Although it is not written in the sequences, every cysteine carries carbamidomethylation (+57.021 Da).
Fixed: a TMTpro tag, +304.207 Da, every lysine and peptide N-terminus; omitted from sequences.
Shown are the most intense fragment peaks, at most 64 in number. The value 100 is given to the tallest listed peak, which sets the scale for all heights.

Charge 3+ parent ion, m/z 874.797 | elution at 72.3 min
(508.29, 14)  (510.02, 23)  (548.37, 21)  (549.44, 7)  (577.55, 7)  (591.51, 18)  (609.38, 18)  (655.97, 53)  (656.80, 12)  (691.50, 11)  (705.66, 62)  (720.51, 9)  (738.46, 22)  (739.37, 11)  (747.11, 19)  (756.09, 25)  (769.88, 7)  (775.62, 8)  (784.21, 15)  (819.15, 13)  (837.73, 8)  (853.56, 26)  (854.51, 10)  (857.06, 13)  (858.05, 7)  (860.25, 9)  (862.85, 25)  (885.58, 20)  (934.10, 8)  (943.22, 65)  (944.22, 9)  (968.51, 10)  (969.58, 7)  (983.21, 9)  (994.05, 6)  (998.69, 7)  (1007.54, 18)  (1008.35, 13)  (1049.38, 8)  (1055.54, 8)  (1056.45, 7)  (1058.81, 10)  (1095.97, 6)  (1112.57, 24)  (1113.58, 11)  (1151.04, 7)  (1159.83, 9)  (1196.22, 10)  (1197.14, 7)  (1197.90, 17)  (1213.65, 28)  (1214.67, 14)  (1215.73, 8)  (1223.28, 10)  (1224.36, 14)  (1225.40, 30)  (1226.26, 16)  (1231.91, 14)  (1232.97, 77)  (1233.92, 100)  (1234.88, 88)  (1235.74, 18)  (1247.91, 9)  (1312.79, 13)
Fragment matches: 943.22 is b12++, 705.66 is b7++, 655.97 is b6++, 1213.65 is y9, 853.56 is y5 or a3, 756.09 is b8++, 1112.57 is y8, 510.02 is b4++, 738.46 is y4, 885.58 is b11++, 747.11 is b8-H2O++, 609.38 is y3, 1007.54 is b13++, 591.51 is b5++, 1214.67 is y9 isotope, 508.29 is y2, 1312.79 is y10, 819.15 is b10-H2O++, 1113.58 is y8 isotope, 739.37 is y4 isotope, 968.51 is y6, 775.62 is b9-H2O++, 934.10 is b12-H2O++, 1055.54 is y7, 969.58 is y6 isotope, 998.69 is b13-H2O++
Match: SKGHYEVTGSDDETGK, probability 0.99
Formula: C94[13C]21H183N23[15N]6O39
Theoretical neutral mass: 2621.3755 Da
Bond coverage: 11 of 15
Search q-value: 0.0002
Stretches of unproven order: S1-H4, G15-K16

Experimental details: The sample comes from Homo sapiens. The peptides result from digestion with trypsin. Instrument = Orbitrap Fusion; fragmentation = CID. MS2 resolution: low (0.5 m/z tolerance).